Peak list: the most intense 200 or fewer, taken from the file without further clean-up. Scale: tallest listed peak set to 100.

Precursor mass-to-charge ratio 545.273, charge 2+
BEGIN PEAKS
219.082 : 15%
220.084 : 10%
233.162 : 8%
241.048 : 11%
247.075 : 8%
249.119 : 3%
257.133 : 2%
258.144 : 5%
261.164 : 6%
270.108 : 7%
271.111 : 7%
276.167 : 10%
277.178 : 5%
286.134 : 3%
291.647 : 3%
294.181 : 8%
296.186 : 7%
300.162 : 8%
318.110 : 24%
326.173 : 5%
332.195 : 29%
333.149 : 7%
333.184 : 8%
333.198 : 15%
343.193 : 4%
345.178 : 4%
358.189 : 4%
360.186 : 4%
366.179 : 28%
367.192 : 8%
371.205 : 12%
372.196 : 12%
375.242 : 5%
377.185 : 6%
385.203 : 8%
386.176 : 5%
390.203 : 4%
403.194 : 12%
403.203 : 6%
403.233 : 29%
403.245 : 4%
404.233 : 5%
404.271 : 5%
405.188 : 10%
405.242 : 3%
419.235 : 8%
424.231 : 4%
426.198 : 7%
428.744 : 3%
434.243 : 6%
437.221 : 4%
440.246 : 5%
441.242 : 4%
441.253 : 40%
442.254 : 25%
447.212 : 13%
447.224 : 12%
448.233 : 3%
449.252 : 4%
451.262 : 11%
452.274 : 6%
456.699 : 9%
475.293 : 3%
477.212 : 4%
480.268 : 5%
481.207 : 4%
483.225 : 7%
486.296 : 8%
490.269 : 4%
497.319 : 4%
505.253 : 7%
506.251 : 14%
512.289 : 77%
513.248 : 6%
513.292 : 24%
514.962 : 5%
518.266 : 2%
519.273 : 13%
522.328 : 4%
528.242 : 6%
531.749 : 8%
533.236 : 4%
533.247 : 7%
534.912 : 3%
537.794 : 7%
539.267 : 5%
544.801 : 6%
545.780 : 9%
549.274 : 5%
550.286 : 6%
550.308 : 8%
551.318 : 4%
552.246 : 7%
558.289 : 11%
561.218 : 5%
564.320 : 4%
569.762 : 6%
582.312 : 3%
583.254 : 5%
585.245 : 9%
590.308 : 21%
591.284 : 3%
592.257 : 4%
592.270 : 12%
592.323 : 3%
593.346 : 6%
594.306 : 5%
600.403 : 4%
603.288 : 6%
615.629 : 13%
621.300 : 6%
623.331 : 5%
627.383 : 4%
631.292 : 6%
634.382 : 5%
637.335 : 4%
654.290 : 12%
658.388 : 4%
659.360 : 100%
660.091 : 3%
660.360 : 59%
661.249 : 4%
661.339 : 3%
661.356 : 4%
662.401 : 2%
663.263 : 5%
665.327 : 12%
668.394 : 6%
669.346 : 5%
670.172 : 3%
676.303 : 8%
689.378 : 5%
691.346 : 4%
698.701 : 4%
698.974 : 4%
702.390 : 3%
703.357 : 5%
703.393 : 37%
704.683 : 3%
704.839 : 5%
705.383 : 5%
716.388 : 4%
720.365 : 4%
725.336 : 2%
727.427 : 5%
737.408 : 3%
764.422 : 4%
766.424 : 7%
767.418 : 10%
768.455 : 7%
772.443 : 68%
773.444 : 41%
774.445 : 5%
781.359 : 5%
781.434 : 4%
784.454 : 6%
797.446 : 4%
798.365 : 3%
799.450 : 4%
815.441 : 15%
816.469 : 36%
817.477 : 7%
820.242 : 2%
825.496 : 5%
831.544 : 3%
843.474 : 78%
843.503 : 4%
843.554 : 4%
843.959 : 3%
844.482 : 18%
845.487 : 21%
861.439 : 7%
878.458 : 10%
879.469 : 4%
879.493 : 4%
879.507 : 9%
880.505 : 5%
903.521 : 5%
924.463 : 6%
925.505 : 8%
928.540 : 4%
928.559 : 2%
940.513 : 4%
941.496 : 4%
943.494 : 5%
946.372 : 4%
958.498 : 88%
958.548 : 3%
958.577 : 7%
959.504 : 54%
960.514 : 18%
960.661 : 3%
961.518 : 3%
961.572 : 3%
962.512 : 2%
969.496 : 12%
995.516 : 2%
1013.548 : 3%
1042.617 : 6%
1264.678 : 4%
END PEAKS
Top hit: MDALFAFFK, almost certain
Bonds covered: 7 of 8
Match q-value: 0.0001
Precursor neutral mass: 1088.531 Da
Order taken from the database: F8-K9
Fragment ions: 219.082 is a2, 247.075 is b2, 294.181 is y2, 318.110 is b3, 332.195 is internal ALF, 333.198 is internal ALF iso1, 366.179 is internal FAF, 403.233 is internal ALFA, 404.233 is internal ALFA iso1, 424.231 is y3-NH3, 441.253 is y3, 442.254 is y3 iso1, 447.224 is internal DALF, 512.289 is y4, 513.248 is internal FAFF, 513.292 is y4 iso1, 631.292 is b6-H2O, 659.360 is y5, 660.360 is y5 iso1, 772.443 is y6, 773.444 is y6 iso1, 774.445 is y6 iso2, 843.474 is y7, 941.496 is y8-NH3, 958.498 is y8, 959.504 is y8 iso1, 960.514 is y8 iso2, 961.518 is y8 iso3

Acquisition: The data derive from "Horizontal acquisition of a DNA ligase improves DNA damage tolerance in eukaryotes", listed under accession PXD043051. Taxonomy: Adineta vaga. Conditions of this sample: material: whole animal soluble protein extract. Proteins were cut into peptides with trypsin. Data were collected on timsTOF Pro.